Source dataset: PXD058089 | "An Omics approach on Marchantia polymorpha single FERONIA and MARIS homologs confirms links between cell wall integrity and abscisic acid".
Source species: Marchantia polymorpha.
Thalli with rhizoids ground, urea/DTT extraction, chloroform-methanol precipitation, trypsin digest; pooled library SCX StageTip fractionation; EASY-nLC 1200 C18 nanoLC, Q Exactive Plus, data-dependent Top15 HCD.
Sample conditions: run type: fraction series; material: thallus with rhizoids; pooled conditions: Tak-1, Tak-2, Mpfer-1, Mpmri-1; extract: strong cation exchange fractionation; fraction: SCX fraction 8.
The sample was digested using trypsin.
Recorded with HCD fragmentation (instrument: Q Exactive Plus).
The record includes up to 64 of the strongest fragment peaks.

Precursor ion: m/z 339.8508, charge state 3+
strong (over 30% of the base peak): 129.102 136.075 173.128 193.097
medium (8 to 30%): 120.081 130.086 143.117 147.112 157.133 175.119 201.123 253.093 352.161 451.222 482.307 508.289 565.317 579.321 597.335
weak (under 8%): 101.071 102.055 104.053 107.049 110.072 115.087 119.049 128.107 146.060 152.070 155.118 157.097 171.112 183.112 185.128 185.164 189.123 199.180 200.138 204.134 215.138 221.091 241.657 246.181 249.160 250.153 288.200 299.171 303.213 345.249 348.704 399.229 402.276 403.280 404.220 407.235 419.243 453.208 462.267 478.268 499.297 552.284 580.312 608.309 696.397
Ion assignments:
147.112 y1
246.181 y2
345.249 y3
173.128 y3++
482.307 y4
241.657 y4++
597.335 y5
299.171 y5++
696.397 y6
348.704 y6++
399.229 y7++
221.091 b2
129.102 y1-H2O
130.086 y1-NH3
579.321 y5-H2O
580.312 y5-NH3
193.097 a2
183.112 internal-TV-H2O
201.123 internal-TV
253.093 internal-DH
352.161 internal-VDH
453.208 internal-TVDH
110.072 H immonium
136.075 Y immonium
Interpretation: GYTVDHVVK
Estimated confidence: 0.99
Modified residues: none
Chemical formula: C46H72N12O14
Error: +1.4 ppm
Backbone bonds with an ion: 7 of 8
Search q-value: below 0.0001
Residues whose order the peaks leave open: G1-Y2